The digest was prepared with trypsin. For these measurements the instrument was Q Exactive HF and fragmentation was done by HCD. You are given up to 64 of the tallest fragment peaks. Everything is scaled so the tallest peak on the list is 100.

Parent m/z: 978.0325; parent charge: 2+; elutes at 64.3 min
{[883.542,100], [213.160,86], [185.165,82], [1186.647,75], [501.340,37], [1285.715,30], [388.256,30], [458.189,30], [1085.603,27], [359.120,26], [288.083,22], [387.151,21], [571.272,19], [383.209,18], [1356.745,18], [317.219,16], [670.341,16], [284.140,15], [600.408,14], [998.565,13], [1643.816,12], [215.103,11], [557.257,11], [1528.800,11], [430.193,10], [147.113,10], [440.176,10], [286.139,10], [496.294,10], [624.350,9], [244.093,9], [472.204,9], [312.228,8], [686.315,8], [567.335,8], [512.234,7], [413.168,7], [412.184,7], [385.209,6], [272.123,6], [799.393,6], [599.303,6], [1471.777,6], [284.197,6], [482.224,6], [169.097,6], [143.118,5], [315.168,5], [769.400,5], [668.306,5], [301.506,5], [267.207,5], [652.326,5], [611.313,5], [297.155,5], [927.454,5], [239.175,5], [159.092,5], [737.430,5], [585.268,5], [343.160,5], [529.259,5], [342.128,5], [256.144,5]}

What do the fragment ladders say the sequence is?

Neutral precursor mass: 1954.050 Da, from m/z 978.0325 at charge 2+.

Start at 19.018 (water plus a proton) and follow the y series from the C-terminus:
y1 147.113: +128.095 = K
y3 317.219: +170.106 = possibly A + V, or G + L/I (order not shown)
y4 388.256: +71.037 = A
y5 501.340: +113.084 = L/I
y6 600.408: +99.068 = V
y8 883.542: +283.134 = possibly P + W (order not shown)
y9 998.565: +115.023 = D
y10 1085.603: +87.038 = S
y11 1186.647: +101.044 = T
y12 1285.715: +99.068 = V
y13 1356.745: +71.030 = A
y14 1471.777: +115.032 = D
y15 1528.800: +57.023 = G
y16 1643.816: +115.016 = D
Spacing between the final y ion and MH+: 311.24 = an open gap

The b-ion series, read from the N-terminus, with a start of 1.007 (one proton):
b2 213.160: +212.153 = possibly L/I + V (order not shown)
b3 312.228: +99.068 = V
b(n) 599.303: +287.075 = an open gap
b(n) 670.341: +71.038 = A

So far the sequence reads {212.153}VDGDAVTSD{283.134}VLA{170.106}K, with masses in place of the unread parts. Any L could be I.

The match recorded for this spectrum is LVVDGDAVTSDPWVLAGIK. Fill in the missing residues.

Gap 212.153 -> LV (212.152)
Gap 283.134 -> PW (283.132)
Gap 170.106 -> GI (170.106)
The whole peptide comes to 1954.041 Da, against 1954.050 measured.

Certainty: 99%
What each peak is: y1 = 147.113, y3 = 317.219, y4 = 388.256, y5 = 501.340, y6 = 600.408, y8 = 883.542, y9 = 998.565, y10 = 1085.603, y11 = 1186.647, y12 = 1285.715, y13 = 1356.745, y14 = 1471.777, y15 = 1528.800, y16 = 1643.816, b2 = 213.160, b3 = 312.228, b6 = 599.303, b7 = 670.341, b7-H2O = 652.326, a2 = 185.165, internal VD = 215.103, internal GDA = 244.093, internal PW-CO = 256.144, internal VDG = 272.123, internal PW = 284.140, internal VLA = 284.197, internal DAV = 286.139, internal DGD = 288.083, internal GDAV = 343.160, internal DGDA = 359.120, internal PWV = 383.209, internal VDGD = 387.151, internal PWVL = 496.294, internal PWVLAG = 624.350, imm W = 159.092